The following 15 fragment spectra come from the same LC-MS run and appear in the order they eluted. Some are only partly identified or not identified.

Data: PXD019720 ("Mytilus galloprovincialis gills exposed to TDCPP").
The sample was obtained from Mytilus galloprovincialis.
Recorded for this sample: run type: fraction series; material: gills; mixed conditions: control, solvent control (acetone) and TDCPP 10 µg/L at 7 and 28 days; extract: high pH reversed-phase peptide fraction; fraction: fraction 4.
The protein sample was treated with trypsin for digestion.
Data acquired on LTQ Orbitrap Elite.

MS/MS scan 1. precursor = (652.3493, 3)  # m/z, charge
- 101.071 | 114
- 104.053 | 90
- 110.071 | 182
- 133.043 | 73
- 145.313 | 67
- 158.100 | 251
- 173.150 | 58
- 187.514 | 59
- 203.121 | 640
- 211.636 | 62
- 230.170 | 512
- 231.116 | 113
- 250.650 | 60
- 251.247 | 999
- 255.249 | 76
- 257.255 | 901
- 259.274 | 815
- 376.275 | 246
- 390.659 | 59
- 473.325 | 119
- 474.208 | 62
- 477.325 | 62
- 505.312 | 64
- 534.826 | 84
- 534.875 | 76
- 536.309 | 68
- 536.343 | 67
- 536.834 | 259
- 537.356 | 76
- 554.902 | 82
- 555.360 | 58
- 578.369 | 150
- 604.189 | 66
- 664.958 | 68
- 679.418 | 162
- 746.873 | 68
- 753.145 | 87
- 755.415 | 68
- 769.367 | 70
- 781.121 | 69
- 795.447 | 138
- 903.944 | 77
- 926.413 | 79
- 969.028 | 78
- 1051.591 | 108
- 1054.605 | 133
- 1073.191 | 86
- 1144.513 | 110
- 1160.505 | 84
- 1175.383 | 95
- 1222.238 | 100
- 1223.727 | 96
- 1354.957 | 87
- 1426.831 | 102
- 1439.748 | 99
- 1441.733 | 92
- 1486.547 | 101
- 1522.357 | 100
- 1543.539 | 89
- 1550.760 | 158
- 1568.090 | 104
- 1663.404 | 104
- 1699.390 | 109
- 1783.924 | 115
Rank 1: none found
Neutral mass: 1954.026 Da

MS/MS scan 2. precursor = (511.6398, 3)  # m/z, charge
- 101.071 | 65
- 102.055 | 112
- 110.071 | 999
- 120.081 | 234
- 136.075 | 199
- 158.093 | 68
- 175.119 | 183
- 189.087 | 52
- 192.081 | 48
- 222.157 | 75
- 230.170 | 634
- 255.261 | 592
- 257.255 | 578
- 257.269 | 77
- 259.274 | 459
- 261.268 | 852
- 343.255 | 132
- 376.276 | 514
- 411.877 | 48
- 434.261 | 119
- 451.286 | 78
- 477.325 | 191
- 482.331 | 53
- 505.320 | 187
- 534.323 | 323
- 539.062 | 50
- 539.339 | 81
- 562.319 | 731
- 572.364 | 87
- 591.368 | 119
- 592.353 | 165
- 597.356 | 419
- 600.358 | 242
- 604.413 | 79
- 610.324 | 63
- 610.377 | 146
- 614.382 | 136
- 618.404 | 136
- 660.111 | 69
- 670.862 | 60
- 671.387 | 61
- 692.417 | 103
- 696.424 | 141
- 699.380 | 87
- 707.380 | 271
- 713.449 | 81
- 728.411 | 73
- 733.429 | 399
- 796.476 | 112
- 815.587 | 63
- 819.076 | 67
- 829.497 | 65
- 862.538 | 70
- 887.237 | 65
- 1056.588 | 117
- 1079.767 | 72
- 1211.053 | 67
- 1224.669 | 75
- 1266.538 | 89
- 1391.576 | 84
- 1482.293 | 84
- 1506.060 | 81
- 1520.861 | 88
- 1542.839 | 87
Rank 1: [+229.1629]-IVDGNLTNTK[+229.1629]
ID confidence: possible, 45%
Could also be: [+229.1629]-IQEQLTSQK[+229.1629], possible, 45%
Neutral mass: 1531.898 Da
Assignments for the leading candidate: intact tag at 230.170; b1 at 343.255; y1 at 376.276; y2 at 477.325; b3-H2O at 539.339; y3 at 591.368; y4 at 692.417; b5 at 728.411; b8 at 1056.588

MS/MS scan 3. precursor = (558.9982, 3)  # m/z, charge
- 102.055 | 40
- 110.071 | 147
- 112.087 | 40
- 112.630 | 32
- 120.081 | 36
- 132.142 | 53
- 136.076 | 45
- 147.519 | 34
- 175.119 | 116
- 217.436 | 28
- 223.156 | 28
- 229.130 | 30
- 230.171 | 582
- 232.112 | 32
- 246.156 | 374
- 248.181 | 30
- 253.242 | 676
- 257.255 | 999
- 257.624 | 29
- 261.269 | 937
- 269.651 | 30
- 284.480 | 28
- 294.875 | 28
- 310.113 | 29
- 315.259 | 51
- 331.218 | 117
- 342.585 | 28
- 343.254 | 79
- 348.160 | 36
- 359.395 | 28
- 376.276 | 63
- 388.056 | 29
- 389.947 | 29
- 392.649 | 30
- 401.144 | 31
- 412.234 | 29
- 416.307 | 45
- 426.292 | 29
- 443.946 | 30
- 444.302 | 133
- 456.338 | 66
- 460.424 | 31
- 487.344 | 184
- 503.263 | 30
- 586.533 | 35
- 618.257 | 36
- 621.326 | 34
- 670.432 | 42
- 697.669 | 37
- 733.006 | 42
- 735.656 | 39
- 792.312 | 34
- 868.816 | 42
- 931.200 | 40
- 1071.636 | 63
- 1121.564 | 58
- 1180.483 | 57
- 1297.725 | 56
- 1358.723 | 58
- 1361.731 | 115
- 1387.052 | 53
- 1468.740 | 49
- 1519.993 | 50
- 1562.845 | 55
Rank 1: unidentified
Neutral mass: 1673.973 Da

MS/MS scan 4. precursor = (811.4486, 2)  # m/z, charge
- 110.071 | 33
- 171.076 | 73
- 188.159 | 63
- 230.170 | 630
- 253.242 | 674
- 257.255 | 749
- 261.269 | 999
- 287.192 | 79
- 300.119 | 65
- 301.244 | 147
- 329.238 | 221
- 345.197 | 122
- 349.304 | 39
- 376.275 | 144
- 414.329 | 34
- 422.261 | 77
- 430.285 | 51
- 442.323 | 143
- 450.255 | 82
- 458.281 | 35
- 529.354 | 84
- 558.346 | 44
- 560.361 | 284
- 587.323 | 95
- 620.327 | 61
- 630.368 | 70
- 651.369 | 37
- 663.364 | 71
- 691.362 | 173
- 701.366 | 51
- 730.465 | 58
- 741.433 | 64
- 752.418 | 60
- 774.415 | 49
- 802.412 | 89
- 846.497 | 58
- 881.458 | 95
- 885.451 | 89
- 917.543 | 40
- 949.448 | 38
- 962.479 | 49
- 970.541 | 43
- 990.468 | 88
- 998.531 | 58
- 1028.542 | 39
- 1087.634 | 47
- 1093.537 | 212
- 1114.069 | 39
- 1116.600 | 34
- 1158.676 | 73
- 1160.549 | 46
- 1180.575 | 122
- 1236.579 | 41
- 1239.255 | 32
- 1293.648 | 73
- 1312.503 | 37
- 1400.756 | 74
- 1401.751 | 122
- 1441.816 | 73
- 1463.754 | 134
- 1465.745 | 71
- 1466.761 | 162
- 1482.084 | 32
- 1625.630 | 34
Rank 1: [+229.1629]-VISPDETGSMK[+229.1629]
ID confidence: probable, 95%
Could also be: none
PTMs: a TMT 6/10/11-plex tag on the N-terminus and a TMT 6/10/11-plex tag on K11
Bonds covered: 8 of 10
Neutral mass: 1620.883 Da
Residues the ladder does not order: P4-D5, S9-M10
Assignments: intact tag at 230.170; a1 at 301.244; b1 at 329.238; y1 at 376.275; a2 at 414.329; b2 at 442.323; b3 at 529.354; y4 at 651.369; b5 at 741.433; y5 at 752.418; y6 at 881.458; b8 at 1028.542; y8 at 1093.537; y9 at 1180.575; y10 at 1293.648

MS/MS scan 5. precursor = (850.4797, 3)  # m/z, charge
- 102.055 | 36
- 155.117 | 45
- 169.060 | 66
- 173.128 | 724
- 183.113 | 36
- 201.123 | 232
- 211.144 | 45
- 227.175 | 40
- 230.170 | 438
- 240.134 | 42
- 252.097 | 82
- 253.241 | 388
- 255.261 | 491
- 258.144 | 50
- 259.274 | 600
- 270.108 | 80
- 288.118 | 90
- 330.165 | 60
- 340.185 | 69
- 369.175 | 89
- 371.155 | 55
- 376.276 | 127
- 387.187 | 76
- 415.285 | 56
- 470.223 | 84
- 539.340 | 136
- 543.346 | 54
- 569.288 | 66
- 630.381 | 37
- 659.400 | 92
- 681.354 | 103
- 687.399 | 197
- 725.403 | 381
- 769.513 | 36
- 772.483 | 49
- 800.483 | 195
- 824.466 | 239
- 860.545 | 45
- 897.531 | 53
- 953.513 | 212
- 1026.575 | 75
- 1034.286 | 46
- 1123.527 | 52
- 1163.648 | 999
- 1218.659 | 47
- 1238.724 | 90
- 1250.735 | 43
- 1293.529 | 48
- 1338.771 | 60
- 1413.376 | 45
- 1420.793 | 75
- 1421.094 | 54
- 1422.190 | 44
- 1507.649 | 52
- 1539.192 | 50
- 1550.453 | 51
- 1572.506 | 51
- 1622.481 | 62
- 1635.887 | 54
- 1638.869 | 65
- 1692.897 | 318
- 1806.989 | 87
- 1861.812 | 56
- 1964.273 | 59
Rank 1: none found
Neutral mass: 2548.417 Da

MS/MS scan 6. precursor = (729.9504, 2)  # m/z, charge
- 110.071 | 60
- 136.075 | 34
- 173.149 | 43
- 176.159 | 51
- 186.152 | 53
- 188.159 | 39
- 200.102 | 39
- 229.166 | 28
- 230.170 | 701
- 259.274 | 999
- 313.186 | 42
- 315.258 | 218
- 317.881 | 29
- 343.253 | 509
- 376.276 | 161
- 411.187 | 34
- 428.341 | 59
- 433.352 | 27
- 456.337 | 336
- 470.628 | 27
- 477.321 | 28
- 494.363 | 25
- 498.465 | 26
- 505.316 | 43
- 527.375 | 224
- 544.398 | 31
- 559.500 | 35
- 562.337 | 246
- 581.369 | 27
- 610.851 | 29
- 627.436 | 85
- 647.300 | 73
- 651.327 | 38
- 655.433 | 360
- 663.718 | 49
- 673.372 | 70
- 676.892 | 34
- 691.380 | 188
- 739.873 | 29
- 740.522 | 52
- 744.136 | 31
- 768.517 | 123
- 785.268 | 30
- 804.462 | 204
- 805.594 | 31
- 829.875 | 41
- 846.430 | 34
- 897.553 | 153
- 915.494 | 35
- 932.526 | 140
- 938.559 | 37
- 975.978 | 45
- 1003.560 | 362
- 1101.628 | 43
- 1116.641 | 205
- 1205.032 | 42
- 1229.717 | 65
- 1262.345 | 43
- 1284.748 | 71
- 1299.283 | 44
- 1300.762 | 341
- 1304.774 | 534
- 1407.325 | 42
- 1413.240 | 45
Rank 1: [+229.1629]-LALQLEDAK[+229.1629]
ID confidence: possible, 50%
Could also be: [+229.1629]-LAQLLEDAK[+229.1629], unlikely, 10%
Neutral mass: 1457.886 Da
Assignments for the leading candidate: intact tag at 230.170; int(ALQ) at 313.186; a1 at 315.258; b1 at 343.253; y1 at 376.276; b3 at 527.375; y3 at 562.337; a4 at 627.436; b4 at 655.433; y4-H2O at 673.372; y4 at 691.380; a5 at 740.522; b5 at 768.517; y5 at 804.462; b6 at 897.553; y6-NH3 at 915.494; y6 at 932.526; y8 at 1116.641

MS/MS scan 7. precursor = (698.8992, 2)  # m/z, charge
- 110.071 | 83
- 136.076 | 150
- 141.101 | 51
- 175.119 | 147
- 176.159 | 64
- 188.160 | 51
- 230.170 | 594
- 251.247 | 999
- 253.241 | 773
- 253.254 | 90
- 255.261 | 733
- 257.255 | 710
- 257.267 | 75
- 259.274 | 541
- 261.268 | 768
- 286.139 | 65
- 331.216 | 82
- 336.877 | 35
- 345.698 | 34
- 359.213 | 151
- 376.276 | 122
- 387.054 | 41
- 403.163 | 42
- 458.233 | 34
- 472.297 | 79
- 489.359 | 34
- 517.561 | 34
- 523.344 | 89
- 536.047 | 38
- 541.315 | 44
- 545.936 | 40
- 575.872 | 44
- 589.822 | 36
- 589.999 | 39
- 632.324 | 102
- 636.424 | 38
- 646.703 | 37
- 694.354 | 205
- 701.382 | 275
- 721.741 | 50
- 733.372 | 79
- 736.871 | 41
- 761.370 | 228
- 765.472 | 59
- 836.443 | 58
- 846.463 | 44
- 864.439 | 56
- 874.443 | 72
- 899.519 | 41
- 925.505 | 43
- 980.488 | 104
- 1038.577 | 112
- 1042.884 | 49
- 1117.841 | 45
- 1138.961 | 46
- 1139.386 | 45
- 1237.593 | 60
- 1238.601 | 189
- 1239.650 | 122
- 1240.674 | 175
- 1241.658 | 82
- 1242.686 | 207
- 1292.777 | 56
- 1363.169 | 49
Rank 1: [+229.1629]-ELC[+57.0215]EIFK[+229.1629]
ID confidence: probable, 85%
Could also be: none
PTMs: a TMT 6/10/11-plex tag on the N-terminus, carbamidomethylation on C3 and a TMT 6/10/11-plex tag on K7
Bonds covered: 6 of 6
Protein: Ciliary-associated calcium-binding coiled-coil protein 1 (MGAL_10B024594, A0A8B6GRP7)
Neutral mass: 1395.784 Da
Residues the ladder does not order: none
Assignments: intact tag at 230.170; a1 at 331.216; b1 at 359.213; y1 at 376.276; b2 at 472.297; y2 at 523.344; b3 at 632.324; y3 at 636.424; a4 at 733.372; b4 at 761.370; y4 at 765.472; a5 at 846.463; b5 at 874.443; y5 at 925.505; y6 at 1038.577

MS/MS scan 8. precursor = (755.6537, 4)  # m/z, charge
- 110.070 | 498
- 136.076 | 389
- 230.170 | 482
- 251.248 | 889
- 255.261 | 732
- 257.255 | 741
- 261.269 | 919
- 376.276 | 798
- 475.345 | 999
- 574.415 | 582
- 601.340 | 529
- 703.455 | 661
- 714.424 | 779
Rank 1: [+229.1629]-EEIIPIAAHHDQTGEYPWEVVK[+229.1629]
ID confidence: probable, 90%
Could also be: none
PTMs: a TMT 6/10/11-plex tag on the N-terminus and a TMT 6/10/11-plex tag on K22
Bonds covered: 6 of 21
Protein: Medium-chain specific acyl-CoA dehydrogenase, mitochondrial (MGAL_10B094572, A0A8B6GGQ7)
Neutral mass: 3018.586 Da
Residues the ladder does not order: E1-I3, P5-W18
Assignments: imm. H at 110.070; imm. Y at 136.076; intact tag at 230.170; y1 at 376.276; y2 at 475.345; y3 at 574.415; b3 at 601.340; y4 at 703.455; b4 at 714.424

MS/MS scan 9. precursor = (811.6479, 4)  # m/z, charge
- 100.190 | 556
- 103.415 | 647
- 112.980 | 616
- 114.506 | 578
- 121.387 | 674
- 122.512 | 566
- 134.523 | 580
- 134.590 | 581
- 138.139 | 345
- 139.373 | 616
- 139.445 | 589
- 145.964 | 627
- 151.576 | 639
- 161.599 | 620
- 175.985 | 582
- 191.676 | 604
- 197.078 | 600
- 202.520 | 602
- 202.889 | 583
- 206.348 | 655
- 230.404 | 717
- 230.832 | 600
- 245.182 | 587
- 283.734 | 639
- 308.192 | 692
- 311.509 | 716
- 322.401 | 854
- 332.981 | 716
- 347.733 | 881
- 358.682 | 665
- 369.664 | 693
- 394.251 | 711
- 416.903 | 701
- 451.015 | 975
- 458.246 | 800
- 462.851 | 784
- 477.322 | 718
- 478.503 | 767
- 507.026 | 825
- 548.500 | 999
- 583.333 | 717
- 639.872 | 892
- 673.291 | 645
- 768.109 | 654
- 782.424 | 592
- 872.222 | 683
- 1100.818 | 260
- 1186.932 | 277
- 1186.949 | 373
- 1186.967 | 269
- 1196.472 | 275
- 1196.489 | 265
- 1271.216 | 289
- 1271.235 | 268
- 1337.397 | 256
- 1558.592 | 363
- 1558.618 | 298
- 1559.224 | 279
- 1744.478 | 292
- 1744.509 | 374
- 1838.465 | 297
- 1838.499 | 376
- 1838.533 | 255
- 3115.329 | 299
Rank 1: not identified
Neutral mass: 3242.562 Da

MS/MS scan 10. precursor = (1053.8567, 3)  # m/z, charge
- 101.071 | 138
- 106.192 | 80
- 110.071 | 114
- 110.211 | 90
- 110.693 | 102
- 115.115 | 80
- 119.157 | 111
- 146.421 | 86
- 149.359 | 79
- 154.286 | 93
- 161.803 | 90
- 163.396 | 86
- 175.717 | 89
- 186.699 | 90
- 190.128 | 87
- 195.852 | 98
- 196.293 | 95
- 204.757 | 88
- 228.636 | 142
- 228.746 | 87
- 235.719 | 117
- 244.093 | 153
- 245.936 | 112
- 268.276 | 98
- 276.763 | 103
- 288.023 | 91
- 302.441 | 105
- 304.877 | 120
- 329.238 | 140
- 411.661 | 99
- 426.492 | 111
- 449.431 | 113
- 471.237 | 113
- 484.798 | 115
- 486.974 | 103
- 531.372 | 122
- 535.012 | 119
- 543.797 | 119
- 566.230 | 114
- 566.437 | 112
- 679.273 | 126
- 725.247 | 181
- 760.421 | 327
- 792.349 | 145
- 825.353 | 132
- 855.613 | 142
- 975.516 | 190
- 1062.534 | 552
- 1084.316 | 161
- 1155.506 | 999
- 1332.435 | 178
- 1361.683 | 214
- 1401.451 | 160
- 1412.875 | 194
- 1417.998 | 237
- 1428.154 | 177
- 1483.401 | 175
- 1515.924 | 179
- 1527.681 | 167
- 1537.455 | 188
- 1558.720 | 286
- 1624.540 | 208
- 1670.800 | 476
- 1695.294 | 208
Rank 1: [+229.1629]-VLC[+57.0215]ASSQSLADQLSTTIPEHIEMERD
ID confidence: probable, 90%
Could also be: none
PTMs: a TMT 6/10/11-plex tag on the N-terminus and carbamidomethylation on C3
Bonds covered: 9 of 25
Protein: Inositol-1-monophosphatase (MGAL_10B085758, A0A8B6HF76)
Neutral mass: 3158.548 Da
Residues the ladder does not order: L2-S5, S6-Q7, L9-D11, L13-I17, P18-H20, E22-D26
Assignments: imm. Q at 101.071; imm. H at 110.071; b1 at 329.238; y5 at 679.273; b5 at 760.421; y6 at 792.349; b7 at 975.516; b8 at 1062.534; y9 at 1155.506; b11 at 1361.683; y14 at 1670.800

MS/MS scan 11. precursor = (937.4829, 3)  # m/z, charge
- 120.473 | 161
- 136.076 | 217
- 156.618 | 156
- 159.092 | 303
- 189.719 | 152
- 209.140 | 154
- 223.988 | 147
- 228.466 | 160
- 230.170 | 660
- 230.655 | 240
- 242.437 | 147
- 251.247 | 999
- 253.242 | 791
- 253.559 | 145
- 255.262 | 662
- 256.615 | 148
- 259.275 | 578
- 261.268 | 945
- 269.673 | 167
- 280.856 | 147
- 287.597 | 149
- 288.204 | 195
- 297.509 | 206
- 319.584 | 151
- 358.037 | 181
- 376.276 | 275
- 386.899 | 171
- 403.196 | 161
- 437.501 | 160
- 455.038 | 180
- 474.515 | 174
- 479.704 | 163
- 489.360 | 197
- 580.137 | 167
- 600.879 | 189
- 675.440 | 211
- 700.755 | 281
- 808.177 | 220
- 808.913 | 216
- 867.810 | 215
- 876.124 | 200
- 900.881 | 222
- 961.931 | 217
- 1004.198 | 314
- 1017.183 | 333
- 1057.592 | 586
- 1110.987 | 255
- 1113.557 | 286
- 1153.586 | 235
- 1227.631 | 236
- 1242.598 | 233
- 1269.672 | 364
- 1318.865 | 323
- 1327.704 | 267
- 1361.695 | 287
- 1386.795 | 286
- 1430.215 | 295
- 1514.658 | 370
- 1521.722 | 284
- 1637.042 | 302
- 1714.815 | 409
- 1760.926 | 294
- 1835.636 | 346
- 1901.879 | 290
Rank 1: [+229.1629]-K[+229.1629]PEEDPDWLEYC[+57.0215]DWIK[+229.1629]
ID confidence: probable, 85%
Could also be: none
PTMs: a TMT 6/10/11-plex tag on the N-terminus, a TMT 6/10/11-plex tag on K1, carbamidomethylation on C12 and a TMT 6/10/11-plex tag on K16
Bonds covered: 7 of 15
Protein: Cilia- and flagella-associated protein 46 (MGAL_10B045638, A0A8B6CHP5)
Neutral mass: 2809.427 Da
Residues the ladder does not order: K1-D5, P6-D7, W8-L9, Y11-D13
Assignments: imm. Y at 136.076; imm. W at 159.092; intact tag at 230.170; y1 at 376.276; y2 at 489.360; y3 at 675.440; b5 at 1057.592; y6 at 1113.557; y7 at 1242.598; b7 at 1269.672

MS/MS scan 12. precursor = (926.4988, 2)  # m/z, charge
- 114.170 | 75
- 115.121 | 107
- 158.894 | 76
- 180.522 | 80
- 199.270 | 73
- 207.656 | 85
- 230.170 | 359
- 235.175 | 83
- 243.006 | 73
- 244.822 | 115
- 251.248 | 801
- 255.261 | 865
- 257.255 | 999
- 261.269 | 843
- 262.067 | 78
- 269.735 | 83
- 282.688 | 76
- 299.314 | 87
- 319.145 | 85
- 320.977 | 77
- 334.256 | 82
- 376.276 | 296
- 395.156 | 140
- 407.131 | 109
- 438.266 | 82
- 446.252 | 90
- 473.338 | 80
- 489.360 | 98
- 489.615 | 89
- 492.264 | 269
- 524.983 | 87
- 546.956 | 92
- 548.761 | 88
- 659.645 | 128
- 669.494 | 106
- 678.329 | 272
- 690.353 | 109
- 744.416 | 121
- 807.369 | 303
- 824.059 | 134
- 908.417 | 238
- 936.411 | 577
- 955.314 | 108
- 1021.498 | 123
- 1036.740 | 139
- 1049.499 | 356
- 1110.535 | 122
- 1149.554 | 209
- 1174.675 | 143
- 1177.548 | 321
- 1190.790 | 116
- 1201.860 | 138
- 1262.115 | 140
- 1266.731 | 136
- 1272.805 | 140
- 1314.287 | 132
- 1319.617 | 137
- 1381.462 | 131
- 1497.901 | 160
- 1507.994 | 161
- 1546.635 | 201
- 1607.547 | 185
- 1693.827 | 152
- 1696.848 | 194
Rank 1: [+229.1629]-FDADEELQWIK[+229.1629]
ID confidence: probable, 95%
Could also be: none
PTMs: a TMT 6/10/11-plex tag on the N-terminus and a TMT 6/10/11-plex tag on K11
Bonds covered: 8 of 10
Protein: Spectrin beta (MGAL_10B018928, A0A8B6F9T9)
Neutral mass: 1850.983 Da
Residues the ladder does not order: F1-D2, A3-D4
Assignments: intact tag at 230.170; y1 at 376.276; y2 at 489.360; b2 at 492.264; b4 at 678.329; b5 at 807.369; a6 at 908.417; b6 at 936.411; a7 at 1021.498; b7 at 1049.499; a8 at 1149.554; y7 at 1174.675; b8 at 1177.548

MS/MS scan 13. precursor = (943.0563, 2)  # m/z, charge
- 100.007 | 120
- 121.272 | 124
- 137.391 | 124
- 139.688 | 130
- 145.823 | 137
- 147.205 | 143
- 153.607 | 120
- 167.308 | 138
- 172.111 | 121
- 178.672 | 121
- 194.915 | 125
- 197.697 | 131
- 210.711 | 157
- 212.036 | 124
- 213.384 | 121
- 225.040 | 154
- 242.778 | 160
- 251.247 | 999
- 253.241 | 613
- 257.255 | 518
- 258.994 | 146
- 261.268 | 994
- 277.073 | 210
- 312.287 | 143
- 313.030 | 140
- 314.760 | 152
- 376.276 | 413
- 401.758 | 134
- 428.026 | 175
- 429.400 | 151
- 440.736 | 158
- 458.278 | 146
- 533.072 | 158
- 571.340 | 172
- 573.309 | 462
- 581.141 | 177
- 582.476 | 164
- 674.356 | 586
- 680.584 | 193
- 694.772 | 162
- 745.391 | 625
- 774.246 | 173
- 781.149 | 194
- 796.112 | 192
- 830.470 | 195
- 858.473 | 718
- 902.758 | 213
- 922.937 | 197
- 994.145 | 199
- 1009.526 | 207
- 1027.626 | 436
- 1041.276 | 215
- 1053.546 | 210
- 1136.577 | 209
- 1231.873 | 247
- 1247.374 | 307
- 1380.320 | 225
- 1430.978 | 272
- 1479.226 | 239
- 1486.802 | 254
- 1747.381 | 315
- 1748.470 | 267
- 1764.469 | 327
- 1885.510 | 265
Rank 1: [+229.1629]-DLDTALPALEAAVK[+229.1629]
ID confidence: likely, 65%
Could also be: none
Neutral mass: 1884.098 Da
Assignments: y1 at 376.276; b2 at 458.278; b3 at 573.309; b4 at 674.356; b5 at 745.391; b6 at 858.473; y8 at 1027.626

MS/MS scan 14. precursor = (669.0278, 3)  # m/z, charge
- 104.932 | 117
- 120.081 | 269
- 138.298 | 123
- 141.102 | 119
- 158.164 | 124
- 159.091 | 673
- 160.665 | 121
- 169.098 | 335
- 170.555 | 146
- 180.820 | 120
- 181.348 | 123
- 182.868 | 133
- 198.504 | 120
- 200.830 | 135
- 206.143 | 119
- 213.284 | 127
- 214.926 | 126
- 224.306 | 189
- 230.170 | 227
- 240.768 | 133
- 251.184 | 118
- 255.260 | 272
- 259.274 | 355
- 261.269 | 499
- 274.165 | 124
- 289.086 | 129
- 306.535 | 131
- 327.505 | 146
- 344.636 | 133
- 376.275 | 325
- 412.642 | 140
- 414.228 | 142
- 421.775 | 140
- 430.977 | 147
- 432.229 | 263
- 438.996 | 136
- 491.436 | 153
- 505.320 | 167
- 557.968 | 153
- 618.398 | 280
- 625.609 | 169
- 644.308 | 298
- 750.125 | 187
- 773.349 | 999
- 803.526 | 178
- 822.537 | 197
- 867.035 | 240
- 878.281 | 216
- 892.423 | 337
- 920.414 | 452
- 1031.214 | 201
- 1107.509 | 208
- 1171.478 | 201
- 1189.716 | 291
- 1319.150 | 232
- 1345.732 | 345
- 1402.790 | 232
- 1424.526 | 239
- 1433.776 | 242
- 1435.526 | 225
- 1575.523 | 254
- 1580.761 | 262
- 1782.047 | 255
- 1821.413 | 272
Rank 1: [+229.1629]-SDPDEFWPALLEK[+229.1629]
ID confidence: probable, 95%
Could also be: none
PTMs: a TMT 6/10/11-plex tag on the N-terminus and a TMT 6/10/11-plex tag on K13
Bonds covered: 7 of 12
Neutral mass: 2004.062 Da
Residues the ladder does not order: S1-D2, P3-D4, W7-L10
Assignments: imm. F at 120.081; imm. W at 159.091; intact tag at 230.170; y1 at 376.275; b2 at 432.229; y2 at 505.320; y3 at 618.398; b4 at 644.308; b5 at 773.349; a6 at 892.423; b6 at 920.414

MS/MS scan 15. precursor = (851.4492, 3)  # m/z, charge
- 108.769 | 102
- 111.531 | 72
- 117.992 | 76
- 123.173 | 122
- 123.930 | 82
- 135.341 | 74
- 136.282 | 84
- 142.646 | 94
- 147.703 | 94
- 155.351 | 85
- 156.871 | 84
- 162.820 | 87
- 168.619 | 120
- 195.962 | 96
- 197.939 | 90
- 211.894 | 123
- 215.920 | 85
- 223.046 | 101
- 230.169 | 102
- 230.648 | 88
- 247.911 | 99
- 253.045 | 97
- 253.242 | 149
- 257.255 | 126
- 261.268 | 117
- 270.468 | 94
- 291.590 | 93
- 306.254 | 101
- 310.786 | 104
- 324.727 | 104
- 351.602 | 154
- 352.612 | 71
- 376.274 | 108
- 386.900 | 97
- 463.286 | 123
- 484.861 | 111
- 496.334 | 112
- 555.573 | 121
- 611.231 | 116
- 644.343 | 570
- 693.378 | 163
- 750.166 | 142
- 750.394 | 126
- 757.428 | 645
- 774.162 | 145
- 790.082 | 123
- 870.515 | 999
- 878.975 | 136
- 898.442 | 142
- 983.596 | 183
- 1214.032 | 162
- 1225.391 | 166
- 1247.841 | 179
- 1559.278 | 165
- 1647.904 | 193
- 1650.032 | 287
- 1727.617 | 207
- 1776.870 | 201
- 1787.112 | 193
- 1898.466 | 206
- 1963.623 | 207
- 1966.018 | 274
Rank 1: [+229.1629]-AVEDLLLEADVGSNFQMDK[+229.1629]
ID confidence: probable, 85%
Could also be: none
PTMs: a TMT 6/10/11-plex tag on the N-terminus and a TMT 6/10/11-plex tag on K19
Bonds covered: 6 of 18
Protein: Golgi apparatus protein 1 (MGAL_10B091160, A0A8B6HJY5)
Neutral mass: 2551.326 Da
Residues the ladder does not order: A1-D4, E8-F15, Q16-D18
Assignments: intact tag at 230.169; y1 at 376.274; b4 at 644.343; y4 at 750.394; b5 at 757.428; b6 at 870.515; b7 at 983.596